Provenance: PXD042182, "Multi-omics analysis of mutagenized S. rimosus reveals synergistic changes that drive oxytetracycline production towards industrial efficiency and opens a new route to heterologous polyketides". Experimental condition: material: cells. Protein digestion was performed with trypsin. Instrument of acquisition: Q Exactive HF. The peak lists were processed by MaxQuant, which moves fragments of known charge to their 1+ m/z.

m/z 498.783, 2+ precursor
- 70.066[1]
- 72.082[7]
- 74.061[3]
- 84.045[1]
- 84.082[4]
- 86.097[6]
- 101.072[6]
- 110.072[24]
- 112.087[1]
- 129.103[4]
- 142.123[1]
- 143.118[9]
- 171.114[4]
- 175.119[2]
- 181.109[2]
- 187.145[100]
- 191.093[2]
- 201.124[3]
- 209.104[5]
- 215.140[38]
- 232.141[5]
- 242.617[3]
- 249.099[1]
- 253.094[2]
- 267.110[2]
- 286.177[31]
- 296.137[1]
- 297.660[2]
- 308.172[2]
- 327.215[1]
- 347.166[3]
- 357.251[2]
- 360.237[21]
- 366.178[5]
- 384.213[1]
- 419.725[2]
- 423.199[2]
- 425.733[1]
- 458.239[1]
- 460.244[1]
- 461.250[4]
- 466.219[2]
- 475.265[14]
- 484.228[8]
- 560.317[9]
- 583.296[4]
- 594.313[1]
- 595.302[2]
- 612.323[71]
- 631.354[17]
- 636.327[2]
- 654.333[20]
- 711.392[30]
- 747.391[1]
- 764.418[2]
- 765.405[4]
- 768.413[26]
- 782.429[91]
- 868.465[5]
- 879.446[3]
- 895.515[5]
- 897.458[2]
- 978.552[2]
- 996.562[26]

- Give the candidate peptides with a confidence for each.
  TIAVHDGRK
Certainty: 99%

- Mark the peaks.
  72.082 [imm. V]; 74.061 [a1]; 84.082 [imm. K-NH3]; 86.097 [imm. L/I]; 110.072 [imm. H]; 112.087 [imm. R-NH3]; 129.103 [y1-H2O]; 143.118 [internal AV-CO]; 171.114 [internal AV]; 187.145 [a2]; 215.140 [b2]; 253.094 [internal HD]; 286.177 [b3]; 297.660 [y5-H2O(2+)]; 308.172 [internal AVH]; 360.237 [y3]; 423.199 [internal AVHD]; 425.733 [b8(2+)]; 458.239 [y4-NH3]; 466.219 [internal HDGR]; 475.265 [y4]; 594.313 [y5-H2O]; 595.302 [y5-NH3]; 612.323 [y5]; 711.392 [y6]; 764.418 [y7-H2O]; 765.405 [y7-NH3]; 782.429 [y7]; 895.515 [y8]; 996.562 [prec]

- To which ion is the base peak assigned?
  Ion a2 is the peak at m/z 187.145: the first 2 residues (TI), charge 1+, minus CO.